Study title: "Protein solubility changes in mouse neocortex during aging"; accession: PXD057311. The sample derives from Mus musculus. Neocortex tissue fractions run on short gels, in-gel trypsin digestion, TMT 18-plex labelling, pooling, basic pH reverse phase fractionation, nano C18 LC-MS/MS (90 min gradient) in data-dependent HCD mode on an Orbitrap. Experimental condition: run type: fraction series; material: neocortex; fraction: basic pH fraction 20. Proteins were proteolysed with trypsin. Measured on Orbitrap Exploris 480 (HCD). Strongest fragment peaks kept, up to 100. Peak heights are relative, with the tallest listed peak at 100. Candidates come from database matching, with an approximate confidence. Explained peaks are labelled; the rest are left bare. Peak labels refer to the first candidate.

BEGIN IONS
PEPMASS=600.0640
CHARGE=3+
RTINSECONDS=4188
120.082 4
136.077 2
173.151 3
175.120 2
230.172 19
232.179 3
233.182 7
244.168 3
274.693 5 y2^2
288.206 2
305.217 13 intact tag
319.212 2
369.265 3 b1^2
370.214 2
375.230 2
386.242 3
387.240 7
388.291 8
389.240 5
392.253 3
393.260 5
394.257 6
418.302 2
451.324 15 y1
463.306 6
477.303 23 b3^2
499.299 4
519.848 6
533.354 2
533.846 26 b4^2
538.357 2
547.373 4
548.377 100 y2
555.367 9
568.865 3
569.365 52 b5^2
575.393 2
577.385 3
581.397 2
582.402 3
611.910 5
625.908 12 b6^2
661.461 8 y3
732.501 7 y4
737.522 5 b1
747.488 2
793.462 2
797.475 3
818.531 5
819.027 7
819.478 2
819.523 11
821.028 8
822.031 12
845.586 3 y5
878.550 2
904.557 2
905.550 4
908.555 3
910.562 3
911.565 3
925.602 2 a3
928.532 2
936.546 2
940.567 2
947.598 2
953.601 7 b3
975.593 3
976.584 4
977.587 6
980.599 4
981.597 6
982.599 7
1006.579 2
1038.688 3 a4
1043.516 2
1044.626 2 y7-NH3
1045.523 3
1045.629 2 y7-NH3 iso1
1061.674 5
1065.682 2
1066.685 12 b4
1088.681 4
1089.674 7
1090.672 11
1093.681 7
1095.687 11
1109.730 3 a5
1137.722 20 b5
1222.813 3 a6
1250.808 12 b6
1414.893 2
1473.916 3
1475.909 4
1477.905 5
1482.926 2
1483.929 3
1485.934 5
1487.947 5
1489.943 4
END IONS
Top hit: (tmtpro)-K(tmtpro)SELAIPK(tmtpro), 99%
Mods: a TMTpro tag on the N-terminus, a TMTpro tag on K1 and a TMTpro tag on K8
Chemical formula: C64[13C]21H147N13[15N]6O21
Theoretical neutral mass: 1797.1546 Da
Mass error: +8.7 ppm
Cleavages seen: 6 of 7
Protein: Junctophilin-1 (Jph1, Q9ET80)
Residues: 610-617
Observed mass: 1797.170 Da
Order taken from the database: S2-E3